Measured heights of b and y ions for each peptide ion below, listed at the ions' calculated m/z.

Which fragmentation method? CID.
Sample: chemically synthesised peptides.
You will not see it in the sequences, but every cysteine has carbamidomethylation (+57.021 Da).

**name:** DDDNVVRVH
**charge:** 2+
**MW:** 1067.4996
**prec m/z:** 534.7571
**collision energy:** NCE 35
peak	Ion m/z	height	annotation
1	510.31	1000	y4
2	913.44	640	b8
3	419.73	590	y7^2
4	411.25	560	y3
5	559.20	420	b5
6	477.24	320	y8^2
7	723.43	280	y6
8	362.22	240	y6^2
9	460.13	230	b4
10	609.38	220	y5
11	814.37	190	b7
12	156.08	160	y1
13	255.15	120	y2
14	346.09	110	b3
15	658.27	90	b6
16	231.06	60	b2
17	457.22	50	b8^2
18	838.45	50	y7
19	305.20	30	y5^2
20	407.69	20	b7^2
$$$$

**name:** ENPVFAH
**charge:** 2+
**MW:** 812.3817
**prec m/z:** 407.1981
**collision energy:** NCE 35
peak	Ion m/z	height	annotation
1	374.18	1000	y3
2	285.66	962	y5^2
3	570.30	646	y5
4	227.11	430	y2
5	244.09	152	b2
6	156.08	139	y1
7	473.25	63	y4
8	684.35	25	y6
9	341.15	13	b3
10	342.68	13	y6^2
11	658.32	13	b6
$$$$

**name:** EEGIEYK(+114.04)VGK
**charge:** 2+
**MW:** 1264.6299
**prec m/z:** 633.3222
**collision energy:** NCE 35
peak	Ion m/z	height	annotation
1	837.45	1000	y6
2	708.40	700	y5
3	545.34	360	y4
4	1007.55	260	y8
5	504.28	230	y8^2
6	303.20	210	y3
7	204.13	160	y2
8	1062.51	120	b8
9	558.24	80	b5
10	963.44	70	b7
11	568.80	60	y9^2
12	950.53	60	y7
13	1119.53	60	b9
14	259.09	50	b2
15	429.20	50	b4
16	560.27	50	b9^2
17	316.11	30	b3
18	475.77	30	y7^2
19	721.30	30	b6
20	419.23	10	y6^2
$$$$

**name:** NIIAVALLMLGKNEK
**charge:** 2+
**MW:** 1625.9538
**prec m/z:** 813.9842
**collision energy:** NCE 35
peak	Ion m/z	height	annotation
1	700.42	1000	y13^2
2	932.52	936	y8
3	1116.64	936	y10
4	1045.61	791	y9
5	575.31	661	y5
6	688.40	564	y6
7	1286.75	548	y12
8	939.57	500	b9
9	1215.71	484	y11
10	695.45	419	b7
11	756.96	323	y14^2
12	1480.86	323	b14
13	582.36	306	b6
14	643.88	306	y12^2
15	740.93	306	b14^2
16	819.44	290	y7
17	1399.83	290	y13
18	390.20	274	y3
19	1052.65	242	b10
20	412.26	226	b4
21	341.22	210	b3
22	1109.68	210	b11
23	511.32	194	b5
24	518.29	177	y4
25	608.36	145	y11^2
26	466.77	129	y8^2
27	676.41	113	b13^2
28	1237.77	81	b12
29	1351.81	81	b13
30	558.83	65	y10^2
31	619.39	65	b12^2
32	410.22	48	y7^2
33	523.31	48	y9^2
34	276.16	32	y2
35	808.53	16	b8
$$$$

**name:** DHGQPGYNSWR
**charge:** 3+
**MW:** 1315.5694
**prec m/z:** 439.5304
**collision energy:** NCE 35
peak	Ion m/z	height	annotation
1	378.16	1000	b7^2
2	562.27	720	y4
3	296.63	450	b6^2
4	448.23	230	y3
5	592.25	230	b6
6	268.12	200	b5^2
7	725.34	170	y5
8	361.20	120	y2
9	175.12	110	y1
10	363.17	110	y5^2
11	782.36	110	y6
12	601.28	100	y10^2
13	281.64	90	y4^2
14	478.70	90	b9^2
15	253.09	80	b2
16	155.56	70	b3^2
17	755.31	70	b7
18	310.11	50	b3
19	391.68	50	y6^2
20	535.23	40	b5
21	224.62	30	y3^2
22	532.75	30	y9^2
23	571.74	30	b10^2
24	504.24	20	y8^2
$$$$

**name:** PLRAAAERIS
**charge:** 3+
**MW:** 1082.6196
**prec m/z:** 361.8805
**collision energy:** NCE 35
peak	Ion m/z	height	annotation
1	493.79	1000	y9^2
2	437.25	280	y8^2
3	504.28	90	y4
4	255.16	80	b5^2
5	575.31	80	y5
6	433.25	60	b8^2
7	489.80	50	b9^2
8	290.68	40	b6^2
9	375.24	40	y3
10	509.32	40	b5
11	184.13	30	b3^2
12	288.16	30	y5^2
13	211.14	20	b2
14	219.64	20	b4^2
15	580.36	10	b6
$$$$

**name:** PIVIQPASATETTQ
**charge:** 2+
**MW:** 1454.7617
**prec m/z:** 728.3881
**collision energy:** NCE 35
peak	Ion m/z	height	annotation
1	905.42	1000	y9
2	551.36	700	b5
3	806.48	420	b8
4	719.45	360	b7
5	650.30	350	y6
6	877.51	210	b9
7	1309.70	200	b13
8	579.26	190	y5
9	1107.60	150	b11
10	1033.48	130	y10
11	423.30	100	b4
12	978.56	100	b10
13	1208.65	100	b12
14	310.21	80	b3
15	349.17	60	y3
16	737.33	50	y7
17	248.12	40	y2
18	478.21	40	y4
19	1146.56	40	y11
20	648.41	20	b6
21	808.37	20	y8
22	211.14	10	b2
$$$$